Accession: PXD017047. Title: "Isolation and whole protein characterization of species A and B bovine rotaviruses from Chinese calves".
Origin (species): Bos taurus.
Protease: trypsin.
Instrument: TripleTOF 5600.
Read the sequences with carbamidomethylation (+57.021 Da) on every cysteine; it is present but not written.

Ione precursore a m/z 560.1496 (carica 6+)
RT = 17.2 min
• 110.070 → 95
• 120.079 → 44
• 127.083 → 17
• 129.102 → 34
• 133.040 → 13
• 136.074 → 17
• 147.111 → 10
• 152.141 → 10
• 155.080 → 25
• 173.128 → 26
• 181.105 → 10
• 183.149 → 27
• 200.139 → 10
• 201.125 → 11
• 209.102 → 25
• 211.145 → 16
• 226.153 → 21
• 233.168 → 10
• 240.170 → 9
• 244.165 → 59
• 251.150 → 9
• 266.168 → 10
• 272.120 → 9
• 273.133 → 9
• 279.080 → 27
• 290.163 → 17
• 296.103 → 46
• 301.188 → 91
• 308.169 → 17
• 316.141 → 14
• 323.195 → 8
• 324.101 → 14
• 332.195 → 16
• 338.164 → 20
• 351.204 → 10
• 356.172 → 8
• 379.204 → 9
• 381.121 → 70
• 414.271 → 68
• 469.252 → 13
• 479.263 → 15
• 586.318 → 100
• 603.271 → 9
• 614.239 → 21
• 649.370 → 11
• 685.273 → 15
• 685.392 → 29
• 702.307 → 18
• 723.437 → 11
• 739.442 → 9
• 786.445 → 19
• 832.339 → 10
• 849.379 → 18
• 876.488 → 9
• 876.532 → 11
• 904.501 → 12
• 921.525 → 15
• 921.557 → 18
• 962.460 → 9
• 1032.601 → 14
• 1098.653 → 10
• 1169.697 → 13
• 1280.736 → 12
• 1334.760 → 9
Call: CYGLHAFIVPIREIGTHKPLPGITVGDIGPK
How sure: 65%
Other candidates: CYGLHAFIVPIRELGTHKPLPGITVGDIGPK - 25%
Neutral mass: 3354.854 Da
Ions assigned (best match):
mz,ion
586.318,y6
110.070,immonium H
301.188,y3
381.121,b3
414.271,y4
244.165,y2
296.103,a2
120.079,immonium F
129.102,y1-H2O
685.392,y7
183.149,internal PI-CO
173.128,internal TV-CO
209.102,internal HA
226.153,y2-H2O
786.445,y8
702.307,b6
849.379,b7
136.074,immonium Y
332.195,internal AFI
211.145,internal PI
316.141,b5++
324.101,b2
201.125,internal TV
147.111,y1
251.150,internal LH
962.460,b8
356.172,internal HAF